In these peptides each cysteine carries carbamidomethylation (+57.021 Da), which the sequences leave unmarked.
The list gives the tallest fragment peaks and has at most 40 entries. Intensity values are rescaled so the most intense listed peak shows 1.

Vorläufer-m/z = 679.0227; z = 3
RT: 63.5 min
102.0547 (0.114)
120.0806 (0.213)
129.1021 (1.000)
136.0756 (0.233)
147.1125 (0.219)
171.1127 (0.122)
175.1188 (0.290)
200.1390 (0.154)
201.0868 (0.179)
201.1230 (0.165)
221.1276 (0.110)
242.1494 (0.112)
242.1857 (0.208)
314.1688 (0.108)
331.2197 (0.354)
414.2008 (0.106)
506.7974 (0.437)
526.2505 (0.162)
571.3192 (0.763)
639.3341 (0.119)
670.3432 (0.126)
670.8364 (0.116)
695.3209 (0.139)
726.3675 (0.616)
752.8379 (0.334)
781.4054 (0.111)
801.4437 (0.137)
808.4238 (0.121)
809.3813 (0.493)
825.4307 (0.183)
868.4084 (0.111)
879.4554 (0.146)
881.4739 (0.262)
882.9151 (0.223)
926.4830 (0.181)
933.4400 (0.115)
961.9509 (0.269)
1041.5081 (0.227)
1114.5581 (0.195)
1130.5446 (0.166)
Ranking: {"LKPGSATPELDTVSISYEK": 0.99}
Modified residues: none | Formula: C90H147N21O32 | Bonds covered: 10 of 18 | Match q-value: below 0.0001 | Stretches of unproven order: L1-K2, P3-S5, A6-E9, S16-E18
Ions assigned:
immonium E 102.0547
y1-18 129.1021
immonium Y 136.0756
y1 147.1125
b5^2 242.1494
b2 242.1857
internal PGSAT 414.2008
y4 526.2505
y5 639.3341
y6 726.3675
y7 825.4307
b9 881.4739
y8 926.4830
y9 1041.5081

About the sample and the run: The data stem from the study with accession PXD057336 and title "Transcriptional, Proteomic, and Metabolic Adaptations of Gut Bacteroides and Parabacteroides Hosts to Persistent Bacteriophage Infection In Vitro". The sample was digested using trypsin. Fragmentation: HCD; instrument: Orbitrap Exploris 480.